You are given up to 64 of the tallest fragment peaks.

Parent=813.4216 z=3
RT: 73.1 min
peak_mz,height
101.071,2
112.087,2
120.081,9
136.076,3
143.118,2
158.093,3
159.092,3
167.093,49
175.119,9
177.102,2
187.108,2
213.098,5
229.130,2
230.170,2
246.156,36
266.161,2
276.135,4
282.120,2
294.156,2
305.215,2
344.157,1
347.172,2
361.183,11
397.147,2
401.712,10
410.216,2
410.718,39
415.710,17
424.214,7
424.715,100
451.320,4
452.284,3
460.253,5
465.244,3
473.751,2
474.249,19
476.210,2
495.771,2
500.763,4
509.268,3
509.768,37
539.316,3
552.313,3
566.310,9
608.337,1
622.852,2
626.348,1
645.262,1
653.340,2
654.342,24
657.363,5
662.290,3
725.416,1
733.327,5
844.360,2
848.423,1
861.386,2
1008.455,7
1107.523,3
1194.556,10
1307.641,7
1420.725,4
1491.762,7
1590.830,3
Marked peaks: y1 (175.119); y2 (246.156); y3 (361.183); y4 (476.210); y5 (662.290); y6 (733.327); y7 (861.386); y8 (1008.455); y9 (1107.523); y10 (1194.556); y11 (1307.641); y12 (1420.725); y13 (1491.762); y14 (1590.830); b1 (452.284); b2 (539.316); b3 (654.342); b4 (848.423); b4++ (424.715); b5++ (474.249); b6++ (509.768); b7++ (566.310); b8++ (622.852); y1-NH3 (158.093); y2-NH3 (229.130); y3-NH3 (344.157); y5-NH3 (645.262); y7-NH3 (844.360); b4-H2O++ (415.710); b5-H2O++ (465.244); b6-H2O++ (500.763); b9-H2O++ (657.363); a3 (626.348); internal-SV (187.108); internal-H[Carbamidomethyl]V-CO (266.161); internal-FQ (276.135); internal-H[Carbamidomethyl]V (294.156); internal-FQA (347.172); internal-SDH[Carbamidomethyl] (397.147); imm. Q (101.071); imm. R-NH3 (112.087); imm. F (120.081); imm. W (159.092); cleaved tag (305.215)
Best hit: [TMTpro]-FSDH[Carbamidomethyl]VALLSVFQAWDDAR
Certainty: 0.90
PTMs: a TMTpro tag on the N-terminus and carbamidomethylation on H4
Molecular formula: C105[13C]7H165N27[15N]2O32
Bond coverage: 17 of 17
Organism: Homo sapiens
Order not shown by the fragments: none

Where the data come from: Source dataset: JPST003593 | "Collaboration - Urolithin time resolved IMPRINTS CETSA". Sample origin: Homo sapiens. Experimental condition: strain: HEK293; material: cells; fraction: 18. Peptides were produced with trypsin as the protease. Recorded with HCD fragmentation (instrument: Q Exactive).